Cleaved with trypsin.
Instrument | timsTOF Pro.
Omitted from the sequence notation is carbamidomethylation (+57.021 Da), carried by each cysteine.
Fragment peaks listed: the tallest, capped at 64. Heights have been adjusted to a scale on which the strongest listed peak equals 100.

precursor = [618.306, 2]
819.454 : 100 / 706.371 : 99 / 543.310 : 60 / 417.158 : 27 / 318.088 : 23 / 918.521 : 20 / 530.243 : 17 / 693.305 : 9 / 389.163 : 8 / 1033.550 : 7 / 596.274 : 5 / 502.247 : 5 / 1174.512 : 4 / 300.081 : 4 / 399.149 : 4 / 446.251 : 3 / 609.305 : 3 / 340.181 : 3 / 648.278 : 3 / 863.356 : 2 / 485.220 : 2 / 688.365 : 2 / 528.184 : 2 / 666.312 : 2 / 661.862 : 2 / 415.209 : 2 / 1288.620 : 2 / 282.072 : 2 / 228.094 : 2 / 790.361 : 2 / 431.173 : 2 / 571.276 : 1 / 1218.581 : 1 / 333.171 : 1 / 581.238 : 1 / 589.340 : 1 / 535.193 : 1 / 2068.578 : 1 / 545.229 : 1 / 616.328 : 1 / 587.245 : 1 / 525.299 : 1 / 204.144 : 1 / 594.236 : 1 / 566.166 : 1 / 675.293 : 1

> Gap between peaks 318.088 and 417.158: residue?
Measured gap 99.070 versus residue mass 99.068: a match to valine (V).

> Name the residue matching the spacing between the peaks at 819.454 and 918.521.
The two peaks differ by 99.067; this matches valine (V), residue mass 99.068.

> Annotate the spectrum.
300.081 -> b3-H2O; 318.088 -> b3; 333.171 -> y3; 340.181 -> internal PLE; 389.163 -> a4; 399.149 -> b4-H2O; 417.158 -> b4; 446.251 -> y4; 502.247 -> a5; 525.299 -> y5-H2O; 530.243 -> b5; 543.310 -> y5; 609.305 -> parent-H2O 2+; 675.293 -> b6-H2O; 688.365 -> y6-H2O; 693.305 -> b6; 706.371 -> y6; 790.361 -> b7; 819.454 -> y7; 918.521 -> y8; 1033.550 -> y9

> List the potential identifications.
DSDVLYPLEGK [0.99]

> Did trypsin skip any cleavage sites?
No, none.

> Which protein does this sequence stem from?
Plus3 domain-containing protein (PDIGIT_LOCUS3360, A0A9W4XMB4), residues 58 to 68.